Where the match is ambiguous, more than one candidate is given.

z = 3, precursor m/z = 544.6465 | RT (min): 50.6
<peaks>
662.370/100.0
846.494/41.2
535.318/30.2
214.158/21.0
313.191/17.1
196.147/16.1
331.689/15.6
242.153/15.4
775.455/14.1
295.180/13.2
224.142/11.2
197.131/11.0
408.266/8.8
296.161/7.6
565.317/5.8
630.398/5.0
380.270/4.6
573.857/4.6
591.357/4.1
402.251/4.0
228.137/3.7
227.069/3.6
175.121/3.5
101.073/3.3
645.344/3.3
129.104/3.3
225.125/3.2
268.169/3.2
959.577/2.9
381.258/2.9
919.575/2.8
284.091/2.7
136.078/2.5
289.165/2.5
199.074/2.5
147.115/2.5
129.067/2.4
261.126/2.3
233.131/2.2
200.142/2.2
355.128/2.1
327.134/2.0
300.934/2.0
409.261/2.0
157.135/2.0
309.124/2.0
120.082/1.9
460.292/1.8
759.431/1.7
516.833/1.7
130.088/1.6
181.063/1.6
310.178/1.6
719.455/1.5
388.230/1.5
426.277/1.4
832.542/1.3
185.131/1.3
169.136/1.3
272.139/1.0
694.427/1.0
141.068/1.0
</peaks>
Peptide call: EDGALNLSLKPLAYK (good, 90%)
Modified residues: none; Molecular formula: C74H122N18O23; Monoisotopic mass: 1630.8930 Da; Precursor mass error: +15.1 ppm; Explained intensity: 10%; Order taken from the database: E1-D2, G3-A4, P11-A13
Matched peaks: 147.115: y1 | 310.178: y2 | 591.357: y5 | 719.455: y6 | 832.542: y7 | 919.575: y8 | 460.292: y8^2+ | 516.833: y9^2+ | 573.857: y10^2+ | 630.398: y11^2+ | 694.427: y13^2+ | 129.104: y1-H2O | 130.088: y1-NH3 | 227.069: b2-H2O | 284.091: b3-H2O | 355.128: b4-H2O | 136.078: imm(Y)
Likely co-fragmented peptide: QLALPYINR, charge 2, m/z 544.32; its peaks: 175.121: y1 | 242.153: b2 | 289.165: y2 | 313.191: b3 | 402.251: y3 | 426.277: b4 | 565.317: y4 | 662.370: y5 | 775.455: y6 | 846.494: y7 | 959.577: y8

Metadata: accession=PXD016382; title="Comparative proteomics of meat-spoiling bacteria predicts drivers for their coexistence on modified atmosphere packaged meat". Protein digestion was performed with trypsin. Fragmentation was carried out by HCD, with Q Exactive HF-X as the instrument.